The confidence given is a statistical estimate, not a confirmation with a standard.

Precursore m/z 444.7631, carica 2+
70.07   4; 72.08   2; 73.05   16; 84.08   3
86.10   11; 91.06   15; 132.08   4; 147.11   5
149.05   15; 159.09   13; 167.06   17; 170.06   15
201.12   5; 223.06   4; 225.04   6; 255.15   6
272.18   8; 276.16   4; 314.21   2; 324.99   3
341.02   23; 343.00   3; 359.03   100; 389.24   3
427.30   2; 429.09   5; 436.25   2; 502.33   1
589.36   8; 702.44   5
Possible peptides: {"WLSLIEK": "secure, 99%"}
Mods: none; Molecular formula: C43H69N9O11; Precursor mass error: -0.0 ppm; Measured neutral mass: 887.512 Da; Order not shown by the fragments: none
Identified fragments:
147.11	y1
276.16	y2
389.24	y3
502.33	y4
589.36	y5
702.44	y6
272.18	a2
436.25	parent-NH3(2+)
84.08	immonium K-NH3
86.10	immonium L/I
159.09	immonium W

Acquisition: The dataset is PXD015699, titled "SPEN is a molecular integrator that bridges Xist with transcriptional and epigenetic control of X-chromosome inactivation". Biological source: Mus musculus. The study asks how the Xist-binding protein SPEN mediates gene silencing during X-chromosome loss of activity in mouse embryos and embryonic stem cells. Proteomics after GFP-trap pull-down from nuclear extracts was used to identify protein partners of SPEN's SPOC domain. Experimental condition: material: nuclear extract; extract: GFP-trap immunoprecipitate. Cleavage enzyme: trypsin. Fragment spectra were generated by HCD and measured on Q Exactive HF-X.